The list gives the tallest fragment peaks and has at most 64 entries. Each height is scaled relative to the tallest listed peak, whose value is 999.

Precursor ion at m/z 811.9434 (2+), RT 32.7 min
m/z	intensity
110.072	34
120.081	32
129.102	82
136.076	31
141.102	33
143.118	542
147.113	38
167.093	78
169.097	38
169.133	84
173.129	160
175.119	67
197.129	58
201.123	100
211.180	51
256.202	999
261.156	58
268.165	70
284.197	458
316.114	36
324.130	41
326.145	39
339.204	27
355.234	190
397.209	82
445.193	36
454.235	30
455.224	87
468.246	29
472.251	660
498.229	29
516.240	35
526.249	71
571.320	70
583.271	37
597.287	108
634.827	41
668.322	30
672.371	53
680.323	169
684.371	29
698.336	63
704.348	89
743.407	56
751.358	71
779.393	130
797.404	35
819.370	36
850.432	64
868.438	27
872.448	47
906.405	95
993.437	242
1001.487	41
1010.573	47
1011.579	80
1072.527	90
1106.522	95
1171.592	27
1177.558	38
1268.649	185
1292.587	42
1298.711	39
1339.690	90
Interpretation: (+57.02)-LIAPVAEEATVPNNK [likely]
Ions assigned: 129.102 = y1-18, 141.102 = internal-AP-28, 143.118 = a1, 147.113 = y1, 169.097 = internal-AP, 169.133 = internal-PV-28, 173.129 = internal-TV-28, 197.129 = internal-PV, 201.123 = internal-TV, 256.202 = a2, 261.156 = y2, 268.165 = internal-APV, 284.197 = b2, 326.145 = internal-PNN, 339.204 = internal-APVA, 355.234 = b3, 397.209 = internal-PVAE, 455.224 = y4-17, 472.251 = y4, 526.249 = internal-PVAEE, 571.320 = y5, 597.287 = internal-PVAEEA, 634.827 = y12^2+, 672.371 = y6, 743.407 = y7, 872.448 = y8, 1001.487 = y9, 1072.527 = y10, 1171.592 = y11, 1268.649 = y12, 1339.690 = y13

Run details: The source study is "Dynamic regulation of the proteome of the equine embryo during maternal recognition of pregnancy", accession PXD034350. The sample was taken from Equus caballus. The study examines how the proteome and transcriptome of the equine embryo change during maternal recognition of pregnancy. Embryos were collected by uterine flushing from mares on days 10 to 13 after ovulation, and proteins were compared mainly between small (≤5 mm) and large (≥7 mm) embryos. Conditions of this sample: material: embryo (conceptus). Proteolytic enzyme: trypsin. Spectra were acquired by HCD fragmentation; the instrument was Q Exactive HF.